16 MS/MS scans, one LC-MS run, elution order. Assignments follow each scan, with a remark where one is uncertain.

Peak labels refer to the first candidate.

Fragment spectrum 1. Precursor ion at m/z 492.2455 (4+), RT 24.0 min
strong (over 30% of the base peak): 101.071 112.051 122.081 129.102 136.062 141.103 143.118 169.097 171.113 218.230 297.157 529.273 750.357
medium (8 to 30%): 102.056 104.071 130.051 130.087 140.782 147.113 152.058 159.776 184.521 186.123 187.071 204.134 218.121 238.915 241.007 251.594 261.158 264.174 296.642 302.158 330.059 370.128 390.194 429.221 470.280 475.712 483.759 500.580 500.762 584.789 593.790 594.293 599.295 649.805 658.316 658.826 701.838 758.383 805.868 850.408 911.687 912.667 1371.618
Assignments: 101.071 [immonium Q], 102.056 [immonium E], 129.102 [y1-H2O], 130.087 [y1-NH3], 143.118 [a2], 147.113 [y1], 171.113 [b2], 261.158 [y2], 297.157 [internal-PAQ], 390.194 [y3], 500.580 [y13 3+], 500.762 [y8 2+], 529.273 [y9 2+], 584.789 [y10-H2O 2+], 593.790 [y10 2+], 594.293 [y10 2+ iso1], 599.295 [y16 3+], 649.805 [y11-NH3 2+], 658.316 [y11 2+], 701.838 [y12 2+], 750.357 [y13 2+], 805.868 [y14-NH3 2+]
Peptide call: VAPAQPSEEGPGRKD(+57.02)ENK
Certainty: tentative, 45%
Other possibilities: VAPAQPSEEGPGRKDE(+57.02)NK, doubtful, 20%; VAPAQPSEEGPGRK(+57.02)DENK, doubtful, 10%
These differ only in where the modification sits.
Precursor neutral mass: 1964.953 Da

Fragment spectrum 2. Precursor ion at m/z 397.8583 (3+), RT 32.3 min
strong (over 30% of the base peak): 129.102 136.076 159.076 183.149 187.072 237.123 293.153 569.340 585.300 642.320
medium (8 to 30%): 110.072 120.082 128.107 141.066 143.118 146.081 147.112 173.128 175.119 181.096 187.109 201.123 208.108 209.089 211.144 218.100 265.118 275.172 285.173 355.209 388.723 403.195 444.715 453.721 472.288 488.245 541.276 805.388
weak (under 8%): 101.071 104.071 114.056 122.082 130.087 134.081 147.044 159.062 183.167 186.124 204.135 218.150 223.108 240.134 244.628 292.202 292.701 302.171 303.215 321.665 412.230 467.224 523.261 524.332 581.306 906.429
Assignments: 110.072 [immonium H], 129.102 [y1-H2O], 130.087 [y1-NH3], 136.076 [immonium Y], 147.112 [y1], 159.076 [a2], 187.072 [b2], 201.123 [y2-NH3], 218.150 [y2], 321.665 [y5 2+], 403.195 [y6 2+], 412.230 [y3], 444.715 [y7-H2O 2+], 453.721 [y7 2+], 523.261 [y4-H2O], 541.276 [y4], 642.320 [y5], 805.388 [y6], 906.429 [y7]
Peptide call: DAVTYTEH(+57.02)AK
Certainty: tentative, 40%
Other possibilities: DAVTYTE(+57.02)HAK, doubtful, 35%
These differ only in where the modification sits.
Precursor neutral mass: 1190.553 Da

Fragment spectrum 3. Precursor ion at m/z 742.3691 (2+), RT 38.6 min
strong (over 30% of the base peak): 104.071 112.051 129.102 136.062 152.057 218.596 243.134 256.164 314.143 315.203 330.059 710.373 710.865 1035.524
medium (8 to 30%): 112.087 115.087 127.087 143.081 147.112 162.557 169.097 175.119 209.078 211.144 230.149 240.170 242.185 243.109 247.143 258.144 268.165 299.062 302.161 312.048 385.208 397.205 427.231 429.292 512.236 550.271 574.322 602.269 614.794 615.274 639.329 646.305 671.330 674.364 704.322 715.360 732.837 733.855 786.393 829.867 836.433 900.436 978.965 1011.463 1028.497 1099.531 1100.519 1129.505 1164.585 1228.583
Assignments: 115.087 [a2], 129.102 [y1-H2O], 143.081 [b2], 147.112 [y1], 230.149 [y2-CH4SO], 256.164 [b3], 385.208 [b4], 427.231 [internal-QNAL], 550.271 [y9 2+], 602.269 [y4], 614.794 [y10 2+], 639.329 [y11-CH4SO 2+], 671.330 [y11 2+], 710.373 [prec-CH4SO 2+], 715.360 [y5], 733.855 [prec-NH3 2+], 786.393 [y6], 836.433 [y7-CH4SO], 900.436 [y7], 1011.463 [y8-NH3], 1028.497 [y8], 1099.531 [y9], 1228.583 [y10]
Peptide call: AALEAQNALH(+57.02)NM(+15.99)K
Certainty: leaning, 75%
Other possibilities: -
Precursor neutral mass: 1482.724 Da

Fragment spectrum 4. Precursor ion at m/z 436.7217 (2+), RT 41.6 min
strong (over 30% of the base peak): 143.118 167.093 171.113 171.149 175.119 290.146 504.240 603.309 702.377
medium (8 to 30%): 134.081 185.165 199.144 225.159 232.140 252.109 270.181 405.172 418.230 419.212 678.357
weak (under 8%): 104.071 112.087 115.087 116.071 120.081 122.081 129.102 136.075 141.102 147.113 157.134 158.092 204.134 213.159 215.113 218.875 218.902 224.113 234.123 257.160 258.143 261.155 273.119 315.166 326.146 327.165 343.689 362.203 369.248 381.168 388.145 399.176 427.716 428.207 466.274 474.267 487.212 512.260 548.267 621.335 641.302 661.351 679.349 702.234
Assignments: 112.087 [immonium R-NH3], 120.081 [immonium F], 158.092 [y1-NH3], 167.093 [a1], 175.119 [y1], 215.113 [y2-NH3], 224.113 [a2], 232.140 [y2], 252.109 [b2], 381.168 [b3-H2O], 399.176 [b3], 427.716 [prec-H2O 2+], 428.207 [prec-NH3 2+], 474.267 [y4], 512.260 [b4], 621.335 [y5], 641.302 [b5], 678.357 [y6]
Peptide call: H(+57.02)GFLEGR
Certainty: leaning, 70%
Other possibilities: (+57.02)-HGFLEGR, doubtful, 20%
These differ only in where the modification sits.
Protein's organism: Homo sapiens
Precursor neutral mass: 871.429 Da

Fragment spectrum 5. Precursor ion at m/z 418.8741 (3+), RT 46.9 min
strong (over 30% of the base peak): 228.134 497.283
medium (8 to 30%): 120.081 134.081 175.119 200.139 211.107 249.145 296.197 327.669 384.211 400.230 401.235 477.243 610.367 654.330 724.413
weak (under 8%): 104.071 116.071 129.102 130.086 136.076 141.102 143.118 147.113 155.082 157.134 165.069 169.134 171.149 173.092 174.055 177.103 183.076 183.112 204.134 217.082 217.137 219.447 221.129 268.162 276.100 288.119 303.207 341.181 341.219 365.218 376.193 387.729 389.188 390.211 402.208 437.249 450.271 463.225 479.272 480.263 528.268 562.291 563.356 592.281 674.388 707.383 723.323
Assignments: 173.092 [a2], 175.119 [y1], 183.076 [b2-H2O], 327.669 [y5 2+], 384.211 [y6 2+], 477.243 [y8 2+], 654.330 [y5]
Peptide call: EATDAIGH(+57.02)LDR
Certainty: doubtful, 30%
Other possibilities: EATDAIGHLD(+57.02)R, doubtful, 5%
These differ only in where the modification sits.
Precursor neutral mass: 1253.600 Da

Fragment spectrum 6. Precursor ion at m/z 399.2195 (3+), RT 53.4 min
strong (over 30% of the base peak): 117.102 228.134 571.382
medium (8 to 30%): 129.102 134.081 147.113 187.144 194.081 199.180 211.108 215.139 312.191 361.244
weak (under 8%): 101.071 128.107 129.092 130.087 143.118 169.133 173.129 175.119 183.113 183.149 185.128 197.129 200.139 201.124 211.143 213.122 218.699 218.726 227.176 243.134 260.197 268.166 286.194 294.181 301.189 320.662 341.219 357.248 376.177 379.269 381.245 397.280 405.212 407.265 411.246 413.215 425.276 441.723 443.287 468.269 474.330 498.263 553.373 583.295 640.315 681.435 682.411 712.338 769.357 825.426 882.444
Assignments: 173.129 [a2], 175.119 [y1], 183.113 [b2-H2O], 201.124 [b2], 320.662 [y5 2+], 376.177 [y6-H2O 2+], 441.723 [y7 2+], 468.269 [y3], 498.263 [y8 2+], 583.295 [y4], 640.315 [y5], 769.357 [y6], 882.444 [y7]
Peptide call: VTLLEGDH(+57.02)VR
Certainty: doubtful, 25%
Other possibilities: VTLLEGD(+57.02)HVR, doubtful, 15%
These differ only in where the modification sits.
Precursor neutral mass: 1194.637 Da

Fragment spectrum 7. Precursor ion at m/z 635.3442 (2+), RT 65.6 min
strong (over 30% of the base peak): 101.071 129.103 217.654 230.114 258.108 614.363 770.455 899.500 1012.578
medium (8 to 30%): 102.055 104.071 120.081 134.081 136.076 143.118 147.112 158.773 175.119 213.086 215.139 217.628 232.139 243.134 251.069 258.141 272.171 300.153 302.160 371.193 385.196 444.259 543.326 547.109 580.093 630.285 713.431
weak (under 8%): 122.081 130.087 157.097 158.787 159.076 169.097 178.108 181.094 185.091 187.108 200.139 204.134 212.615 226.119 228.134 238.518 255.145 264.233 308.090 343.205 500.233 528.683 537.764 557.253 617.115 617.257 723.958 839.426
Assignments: 101.071 [a1], 102.055 [immonium E], 129.103 [internal-GV-CO], 157.097 [internal-GV], 169.097 [internal-AP], 175.119 [y1], 215.139 [internal-EL-CO], 228.134 [internal-GVA], 230.114 [a2], 243.134 [internal-EL], 255.145 [y2-NH3], 258.108 [b2], 272.171 [y2], 343.205 [y3], 371.193 [b3], 444.259 [y4], 500.233 [b4], 543.326 [y5], 557.253 [b5], 614.363 [y6], 713.431 [y7], 770.455 [y8], 899.500 [y9], 1012.578 [y10]
Peptide call: (+57.02)-AELEGVAVTAPR
Certainty: tentative, 55%
Other possibilities: AE(+57.02)LEGVAVTAPR, doubtful, 20%
These differ only in where the modification sits.
Precursor neutral mass: 1268.674 Da

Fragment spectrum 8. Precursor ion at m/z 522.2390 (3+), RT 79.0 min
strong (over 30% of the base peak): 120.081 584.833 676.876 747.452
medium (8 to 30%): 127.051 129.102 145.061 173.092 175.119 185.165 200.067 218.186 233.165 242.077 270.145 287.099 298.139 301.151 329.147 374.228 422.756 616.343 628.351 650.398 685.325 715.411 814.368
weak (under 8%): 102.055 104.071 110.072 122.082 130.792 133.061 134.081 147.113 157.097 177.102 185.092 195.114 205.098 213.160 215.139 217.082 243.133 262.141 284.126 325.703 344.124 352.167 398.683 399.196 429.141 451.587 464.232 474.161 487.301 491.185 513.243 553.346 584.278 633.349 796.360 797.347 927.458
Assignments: 102.055 [immonium E], 110.072 [immonium H], 120.081 [immonium F], 129.102 [y1-H2O], 145.061 [a1], 147.113 [y1], 262.141 [y2], 284.126 [y5-NH3 2+], 287.099 [b2], 352.167 [internal-FGF], 398.683 [y7-H2O 2+], 399.196 [y3], 464.232 [y8 2+], 474.161 [b4-NH3], 491.185 [b4], 513.243 [y4], 584.278 [y5], 685.325 [y6], 796.360 [y7-H2O], 797.347 [y7-NH3], 814.368 [y7], 927.458 [y8]
Peptide call: (+57.02)-DNFGFIETANHDK
Certainty: tentative, 50%
Other possibilities: D(+57.02)NFGFIETANHDK, doubtful, 20%
These differ only in where the modification sits.
Precursor neutral mass: 1563.695 Da

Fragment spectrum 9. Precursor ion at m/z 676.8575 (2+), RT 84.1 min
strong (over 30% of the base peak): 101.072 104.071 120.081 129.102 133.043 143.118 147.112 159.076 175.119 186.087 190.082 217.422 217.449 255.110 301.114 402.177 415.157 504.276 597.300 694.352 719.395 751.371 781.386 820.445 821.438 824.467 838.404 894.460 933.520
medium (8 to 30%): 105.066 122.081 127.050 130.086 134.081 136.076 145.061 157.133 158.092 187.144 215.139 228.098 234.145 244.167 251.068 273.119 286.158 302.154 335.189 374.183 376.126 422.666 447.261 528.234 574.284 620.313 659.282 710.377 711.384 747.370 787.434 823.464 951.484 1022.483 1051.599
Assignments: 101.072 [a1], 120.081 [immonium F], 129.102 [y1-H2O], 130.086 [y1-NH3], 147.112 [y1], 158.092 [a2], 186.087 [b2], 234.145 [y2], 255.110 [b3-H2O], 273.119 [b3], 335.189 [y3], 402.177 [b4-H2O], 719.395 [y7], 820.445 [y8], 933.520 [y9]
Peptide call: (+57.02)-AGSFITGIDVTSK
Certainty: leaning, 70%
Other possibilities: -
Precursor neutral mass: 1351.700 Da

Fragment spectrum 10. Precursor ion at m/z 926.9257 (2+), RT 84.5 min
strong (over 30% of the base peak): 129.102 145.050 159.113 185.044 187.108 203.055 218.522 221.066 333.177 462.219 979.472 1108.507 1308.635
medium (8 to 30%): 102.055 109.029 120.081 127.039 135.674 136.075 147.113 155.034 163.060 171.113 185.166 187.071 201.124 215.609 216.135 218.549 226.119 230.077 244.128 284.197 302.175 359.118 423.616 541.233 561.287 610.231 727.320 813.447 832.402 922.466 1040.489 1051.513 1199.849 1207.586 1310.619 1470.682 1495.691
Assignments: 102.055 [immonium E], 120.081 [immonium F], 129.102 [y1-H2O], 147.113 [y1], 159.113 [a2], 187.071 [internal-GE], 187.108 [b2], 201.124 [internal-TV], 216.135 [a3], 226.119 [b3-H2O], 230.077 [internal-GDG], 244.128 [b3], 333.177 [y3], 359.118 [internal-GDGE], 462.219 [y4], 561.287 [y5], 727.320 [b8-H2O], 832.402 [y7], 979.472 [y8], 1108.507 [y9], 1207.586 [y10], 1308.635 [y11]
Peptide call: SVGDGETVEFD(+57.02)VVEGEK
Certainty: leaning, 75%
Other possibilities: -
Precursor neutral mass: 1851.837 Da

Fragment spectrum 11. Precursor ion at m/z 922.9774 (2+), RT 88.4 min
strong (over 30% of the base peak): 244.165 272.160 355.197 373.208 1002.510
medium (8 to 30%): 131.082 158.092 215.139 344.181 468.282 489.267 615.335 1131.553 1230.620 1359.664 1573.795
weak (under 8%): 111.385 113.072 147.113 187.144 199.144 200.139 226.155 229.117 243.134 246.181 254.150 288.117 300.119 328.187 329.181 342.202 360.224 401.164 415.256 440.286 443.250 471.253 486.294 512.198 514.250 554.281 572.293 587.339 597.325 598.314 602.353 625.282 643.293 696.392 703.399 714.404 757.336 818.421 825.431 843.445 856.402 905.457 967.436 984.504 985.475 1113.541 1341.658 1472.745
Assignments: 131.082 [a1], 147.113 [y1], 187.144 [internal-IT-CO], 215.139 [internal-IT], 229.117 [internal-EV], 243.134 [internal-LE], 244.165 [a2], 246.181 [y2], 254.150 [b2-H2O], 272.160 [b2], 300.119 [internal-PSD], 342.202 [internal-LEV], 344.181 [internal-TLE], 355.197 [b3-H2O], 360.224 [y3], 373.208 [b3], 401.164 [internal-PSDT], 443.250 [internal-TLEV], 468.282 [b4-H2O], 471.253 [y4-H2O], 486.294 [b4], 489.267 [y4], 514.250 [internal-PSDTI], 587.339 [a5], 597.325 [b5-H2O], 602.353 [y5], 615.335 [b5], 643.293 [internal-PSDTIE], 696.392 [b6-H2O], 703.399 [y6], 714.404 [b6], 818.421 [y7], 825.431 [b7-H2O], 843.445 [b7], 905.457 [y8], 984.504 [y9-H2O], 985.475 [y9-NH3], 1002.510 [y9], 1113.541 [y10-H2O], 1131.553 [y10], 1230.620 [y11], 1341.658 [y12-H2O], 1359.664 [y12], 1472.745 [y13], 1573.795 [y14]
Peptide call: (+57.02)-TITLEVEPSDTIENVK
Certainty: leaning, 70%
Other possibilities: -
Precursor neutral mass: 1843.940 Da

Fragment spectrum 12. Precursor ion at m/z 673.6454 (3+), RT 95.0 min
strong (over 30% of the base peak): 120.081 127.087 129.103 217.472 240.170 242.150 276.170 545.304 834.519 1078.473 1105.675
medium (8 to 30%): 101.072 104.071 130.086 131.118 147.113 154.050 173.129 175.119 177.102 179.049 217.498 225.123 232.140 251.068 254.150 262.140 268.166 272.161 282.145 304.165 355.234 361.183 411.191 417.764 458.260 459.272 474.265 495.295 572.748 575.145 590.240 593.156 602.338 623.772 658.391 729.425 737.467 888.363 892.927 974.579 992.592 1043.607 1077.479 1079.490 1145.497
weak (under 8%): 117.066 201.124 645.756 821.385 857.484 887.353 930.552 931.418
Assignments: 101.072 [immonium Q], 120.081 [immonium F], 175.119 [y1], 232.140 [y2], 361.183 [y3], 474.265 [y4], 545.304 [y5], 645.756 [b10 2+], 658.391 [y6], 729.425 [y7], 857.484 [y8], 892.927 [y15 2+]
Peptide call: SM(+15.99)DELNH(+57.02)DFQALALEGR
Certainty: doubtful, 35%
Other possibilities: (+57.02)-SM(+15.99)DELNHDFQALALEGR, doubtful, 10%; SM(+15.99)DE(+57.02)LNHDFQALALEGR, doubtful, 10%; SM(+15.99)D(+57.02)ELNHDFQALALEGR, doubtful, 10%
These differ only in where the modification sits.
Precursor neutral mass: 2017.914 Da

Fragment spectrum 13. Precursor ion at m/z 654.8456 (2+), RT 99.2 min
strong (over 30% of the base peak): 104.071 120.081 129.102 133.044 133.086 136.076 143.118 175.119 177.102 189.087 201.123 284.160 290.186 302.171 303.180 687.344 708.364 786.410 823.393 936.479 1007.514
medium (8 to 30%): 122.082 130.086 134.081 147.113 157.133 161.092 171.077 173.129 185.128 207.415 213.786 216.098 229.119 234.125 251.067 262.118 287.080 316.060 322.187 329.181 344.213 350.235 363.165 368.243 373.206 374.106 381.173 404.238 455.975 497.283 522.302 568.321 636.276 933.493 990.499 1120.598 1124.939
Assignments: 120.081 [immonium F], 157.133 [internal-LA-CO], 161.092 [a2], 171.077 [b2-H2O], 173.129 [internal-SL-CO], 175.119 [y1], 185.128 [internal-LA], 189.087 [b2], 201.123 [internal-SL], 229.119 [internal-LD], 284.160 [b3-H2O], 302.171 [b3], 322.187 [y2], 373.206 [b4], 522.302 [y4], 708.364 [y5], 823.393 [y6], 936.479 [y7], 990.499 [y8-NH3], 1007.514 [y8], 1120.598 [y9]
Peptide call: TSLALDE(+57.02)SLFR
Certainty: leaning, 75%
Other possibilities: -
Precursor neutral mass: 1307.677 Da

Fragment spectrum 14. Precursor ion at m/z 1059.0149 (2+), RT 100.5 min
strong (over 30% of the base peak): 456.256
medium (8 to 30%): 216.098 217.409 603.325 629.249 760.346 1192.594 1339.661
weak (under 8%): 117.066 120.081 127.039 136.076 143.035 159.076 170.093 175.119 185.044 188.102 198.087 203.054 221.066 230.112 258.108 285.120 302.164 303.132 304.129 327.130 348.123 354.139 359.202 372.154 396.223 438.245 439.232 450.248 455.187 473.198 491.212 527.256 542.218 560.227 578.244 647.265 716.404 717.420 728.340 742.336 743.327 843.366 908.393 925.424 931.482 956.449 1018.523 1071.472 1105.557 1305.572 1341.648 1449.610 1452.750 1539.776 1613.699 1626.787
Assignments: 117.066 [a1], 120.081 [immonium F], 159.076 [internal-AS], 175.119 [y1], 188.102 [a2], 198.087 [b2-H2O], 216.098 [b2], 285.120 [b3-H2O], 303.132 [b3], 359.202 [y3], 372.154 [b4-H2O], 438.245 [y4-H2O], 439.232 [y4-NH3], 456.256 [y4], 473.198 [b5-H2O], 491.212 [b5], 560.227 [b6-H2O], 578.244 [b6], 603.325 [y5], 647.265 [b7-H2O], 716.404 [y6], 760.346 [b8-H2O], 925.424 [b9], 931.482 [y8], 1018.523 [y9], 1105.557 [y10], 1192.594 [y11], 1339.661 [y12], 1452.750 [y13], 1539.776 [y14], 1626.787 [y15]
Peptide call: (+57.02)-SASSTSSLFSSSSQLFPPSR
Certainty: leaning, 65%
Other possibilities: -
Precursor neutral mass: 2116.015 Da

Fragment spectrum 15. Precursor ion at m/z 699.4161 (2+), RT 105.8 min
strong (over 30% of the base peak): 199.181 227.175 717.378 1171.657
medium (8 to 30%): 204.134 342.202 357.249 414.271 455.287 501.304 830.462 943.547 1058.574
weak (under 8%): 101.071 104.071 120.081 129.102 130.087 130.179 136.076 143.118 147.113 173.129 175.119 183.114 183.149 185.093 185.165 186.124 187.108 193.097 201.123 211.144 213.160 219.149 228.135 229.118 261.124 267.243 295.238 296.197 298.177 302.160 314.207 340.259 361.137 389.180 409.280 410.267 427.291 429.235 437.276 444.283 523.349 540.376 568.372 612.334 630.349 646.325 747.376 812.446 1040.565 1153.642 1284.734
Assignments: 129.102 [y1-H2O], 130.087 [y1-NH3], 147.113 [y1], 173.129 [internal-IS-CO], 183.114 [internal-IS-H2O], 183.149 [internal-PI-CO], 185.093 [internal-SP], 199.181 [a2], 201.123 [internal-IS], 211.144 [internal-PI], 227.175 [b2], 229.118 [internal-LD], 296.197 [internal-LIS-H2O], 298.177 [internal-SPI], 314.207 [internal-LIS], 340.259 [b3], 342.202 [internal-ILD], 357.249 [y3], 361.137 [internal-SE(+57.02)S], 427.291 [a4], 429.235 [internal-DLIS], 437.276 [b4-H2O], 444.283 [y4], 455.287 [b4], 540.376 [a5], 568.372 [b5], 612.334 [y5-H2O], 630.349 [y5], 717.378 [y6], 812.446 [y7-H2O], 830.462 [y7], 943.547 [y8], 1040.565 [y9-H2O], 1058.574 [y9], 1153.642 [y10-H2O], 1171.657 [y10], 1284.734 [y11]
Peptide call: IILDLISE(+57.02)SPIK
Certainty: tentative, 55%
Other possibilities: -
Precursor neutral mass: 1396.818 Da

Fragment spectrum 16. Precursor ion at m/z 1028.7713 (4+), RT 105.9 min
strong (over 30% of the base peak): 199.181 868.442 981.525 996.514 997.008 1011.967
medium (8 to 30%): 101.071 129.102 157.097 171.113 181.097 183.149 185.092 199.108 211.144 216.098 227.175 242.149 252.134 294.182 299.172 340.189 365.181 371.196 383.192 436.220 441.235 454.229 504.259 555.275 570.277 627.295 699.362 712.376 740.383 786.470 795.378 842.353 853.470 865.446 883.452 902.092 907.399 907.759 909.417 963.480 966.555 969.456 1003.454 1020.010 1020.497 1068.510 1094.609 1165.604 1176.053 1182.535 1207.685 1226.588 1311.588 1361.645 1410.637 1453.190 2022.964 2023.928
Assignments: 101.071 [immonium Q], 129.102 [y1-H2O], 199.181 [a2], 227.175 [b2], 299.172 [internal-GLQ], 340.189 [internal-PLE], 371.196 [internal-PTAT], 383.192 [internal-PSPT], 441.235 [internal-PTLE], 454.229 [internal-PSPTA], 504.259 [y3], 555.275 [internal-PSPTAT], 570.277 [internal-PTLEE], 627.295 [internal-PTLEEG], 795.378 [y5], 853.470 [b8], 907.759 [y23 3+], 909.417 [y6], 966.555 [b9], 1003.454 [y16-NH3 2+], 1011.967 [y16 2+], 1068.510 [y17 2+], 1094.609 [b10], 1176.053 [y19 2+], 1182.535 [y8], 1207.685 [b11], 1226.588 [y20 2+], 1311.588 [y9], 1410.637 [y10], 1453.190 [y25 2+]
Peptide call: IIPTLEEGLQLPSPTATSQLPLESDAVEC(+57.02)LNYQH(+57.02)YK
Certainty: tentative, 40%
Other possibilities: -
Precursor neutral mass: 4111.056 Da

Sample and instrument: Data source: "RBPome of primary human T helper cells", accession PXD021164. The sample material stems from Homo sapiens. The study maps RNA-binding proteins (the RBPome) of primary T helper cells by UV crosslinking followed by oligo-dT RNA interactome capture and orthogonal organic phase separation. This human RNA interactome capture subset compares UV-crosslinked with non-crosslinked CD4+ T cell blasts cultured under TH0 conditions from separate donors, plus one induced regulatory T cell sample. Recorded for this sample: material: CD4+ T helper cells (TH0 culture); treatment: UV crosslinking; extract: oligo-dT RNA interactome capture eluate, RNase treated. Digested with trypsin. Instrument = Q Exactive HF; fragmentation = HCD.